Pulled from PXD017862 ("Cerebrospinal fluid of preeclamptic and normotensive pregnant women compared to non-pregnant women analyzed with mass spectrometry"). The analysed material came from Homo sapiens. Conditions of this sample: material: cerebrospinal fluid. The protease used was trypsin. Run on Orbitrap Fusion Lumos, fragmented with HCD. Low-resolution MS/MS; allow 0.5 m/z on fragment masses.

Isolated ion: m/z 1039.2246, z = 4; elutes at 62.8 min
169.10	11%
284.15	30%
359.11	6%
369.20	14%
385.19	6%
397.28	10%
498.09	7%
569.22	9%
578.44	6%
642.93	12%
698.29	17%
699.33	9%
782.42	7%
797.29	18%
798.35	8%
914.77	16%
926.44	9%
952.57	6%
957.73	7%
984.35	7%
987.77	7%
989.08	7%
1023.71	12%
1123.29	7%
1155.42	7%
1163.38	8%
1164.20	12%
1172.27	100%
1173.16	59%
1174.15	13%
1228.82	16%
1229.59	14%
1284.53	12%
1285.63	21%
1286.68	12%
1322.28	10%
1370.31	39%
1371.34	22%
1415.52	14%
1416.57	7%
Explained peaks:
984.35	y8
952.57	y16²⁺
1023.71	y18²⁺ +AA
1172.27	y21²⁺ +PSL
1228.82	y22²⁺ +L
1370.31	y25²⁺ +PAD
957.73	y26³⁺ +M
385.19	b3 +SHC[Carbamidomethyl]
498.09	b4 +I
569.22	b5 +A
698.29	b6 +E
797.29	b7 +V
926.44	b8 +E
1155.42	b10 +ND
578.44	b10²⁺
1284.53	b11 +E
642.93	b11²⁺
1415.52	b12 +M
699.33	b6 isotope
798.35	b7 isotope
1416.57	b12 isotope
First choice: SHC[Carbamidomethyl]IAEVENDEMPADLPSLAADFVESKDVC[Carbamidomethyl]KN[Deamidated]YAEAK - 0.80
Observed mass: 4152.869 Da